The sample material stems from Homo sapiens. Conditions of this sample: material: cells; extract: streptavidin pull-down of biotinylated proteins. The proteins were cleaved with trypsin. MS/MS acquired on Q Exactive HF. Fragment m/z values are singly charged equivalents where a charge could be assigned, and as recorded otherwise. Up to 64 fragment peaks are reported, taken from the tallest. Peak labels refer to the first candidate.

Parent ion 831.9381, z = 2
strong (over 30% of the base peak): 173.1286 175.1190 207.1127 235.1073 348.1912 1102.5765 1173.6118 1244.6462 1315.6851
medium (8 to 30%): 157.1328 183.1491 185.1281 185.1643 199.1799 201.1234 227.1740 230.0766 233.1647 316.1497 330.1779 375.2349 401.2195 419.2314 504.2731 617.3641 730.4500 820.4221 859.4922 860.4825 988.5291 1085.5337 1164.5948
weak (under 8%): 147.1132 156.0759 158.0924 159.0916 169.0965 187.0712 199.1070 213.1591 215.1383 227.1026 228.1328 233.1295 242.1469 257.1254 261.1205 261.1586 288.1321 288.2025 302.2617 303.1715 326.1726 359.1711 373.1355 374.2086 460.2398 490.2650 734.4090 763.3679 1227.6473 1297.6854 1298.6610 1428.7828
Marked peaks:
- internal LA-CO, 157.1328
- y1-NH3, 158.0924
- internal SI-CO, 173.1286
- y1, 175.1190
- internal LA, 185.1281
- internal IL-CO, 199.1799
- internal SI, 201.1234
- a2, 207.1127
- internal IL, 227.1740
- internal FL-CO, 233.1647
- b2, 235.1073
- internal AAN, 257.1254
- internal FL, 261.1586
- y2, 288.2025
- b3-H2O, 330.1779
- b3, 348.1912
- internal NEE, 373.1355
- y3, 375.2349
- b4-H2O, 401.2195
- b4, 419.2314
- b5, 490.2650
- y4, 504.2731
- y5, 617.3641
- y6, 730.4500
- y7, 859.4922
- y8, 988.5291
- y9, 1102.5765
- y10, 1173.6118
- y11, 1244.6462
- y12-H2O, 1297.6854
- y12-NH3, 1298.6610
- y12, 1315.6851
- y13, 1428.7828
Candidates:
#1 SFLAAANEEILESIR 0.99
Mods: none
Formula: C73H119N19O25
Precursor mass error: -0.5 ppm
Intensity explained: 80%
Bond coverage: 13 of 14
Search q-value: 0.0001
Source protein: Nucleosome-remodeling factor subunit BPTF (BPTF, Q12830)
Taxon: Homo sapiens
Neutral mass: 1661.862 Da
Residues the ladder does not order: S1-F2